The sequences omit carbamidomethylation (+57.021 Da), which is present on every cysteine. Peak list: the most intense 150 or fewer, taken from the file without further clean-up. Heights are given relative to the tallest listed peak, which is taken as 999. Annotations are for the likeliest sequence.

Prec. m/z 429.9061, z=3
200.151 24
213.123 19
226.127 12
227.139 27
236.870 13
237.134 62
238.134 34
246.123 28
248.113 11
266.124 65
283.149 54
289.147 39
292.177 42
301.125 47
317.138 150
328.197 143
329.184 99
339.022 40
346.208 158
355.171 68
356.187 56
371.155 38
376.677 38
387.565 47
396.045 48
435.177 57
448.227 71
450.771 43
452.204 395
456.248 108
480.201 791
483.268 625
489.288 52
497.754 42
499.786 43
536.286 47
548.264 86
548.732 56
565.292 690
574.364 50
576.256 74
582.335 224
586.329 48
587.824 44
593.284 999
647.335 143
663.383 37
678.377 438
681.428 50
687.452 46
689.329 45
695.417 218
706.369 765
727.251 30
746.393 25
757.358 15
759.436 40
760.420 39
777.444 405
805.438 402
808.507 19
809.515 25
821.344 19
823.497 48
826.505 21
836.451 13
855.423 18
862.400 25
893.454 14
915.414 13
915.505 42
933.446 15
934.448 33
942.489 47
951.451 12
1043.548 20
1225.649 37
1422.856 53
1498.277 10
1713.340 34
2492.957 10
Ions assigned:
346.208: y3 +QAK
483.268: y4 +H
582.335: y5 +V
695.417: y6 +L
808.507: y7 +L
317.138: b2 +RC
480.201: b3 +Y
593.284: b4 +L
706.369: b5 +L
805.438: b6 +V
942.489: b7 +H
328.197: y3-H2O
329.184: y3-NH3
576.256: b4-NH3
289.147: a2
452.204: a3
565.292: a4
678.377: a5
777.444: a6
237.134: internal-VH
266.124: internal-HQ
Rank 1: RCYLLVHQAK (confidence 99%)
Monoisotopic mass: 1286.6918 Da
Precursor error: +3.7 ppm
Share of listed intensity explained: 75%
Cleavages seen: 6 of 9
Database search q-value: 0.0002
From protein: RNA cytosine C(5)-methyltransferase NSUN2 (Nsun2, Q1HFZ0)
Measured neutral mass: 1286.696 Da
Order not fixed by the main ion series: R1-C2, Q8-K10

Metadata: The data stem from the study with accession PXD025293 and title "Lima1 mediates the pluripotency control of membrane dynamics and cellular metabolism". Organism of origin: Mus musculus. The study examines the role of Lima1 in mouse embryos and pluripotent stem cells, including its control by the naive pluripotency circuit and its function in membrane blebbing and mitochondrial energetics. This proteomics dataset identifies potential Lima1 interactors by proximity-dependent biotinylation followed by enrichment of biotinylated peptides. The sample: treatment: proximity-dependent biotinylation of Lima1 interactors; extract: anti-biotin antibody enrichment of biotinylated peptides. Digestion was done with trypsin. Spectra from timsTOF Pro. Fragment m/z values are singly charged equivalents where a charge could be assigned, and as recorded otherwise.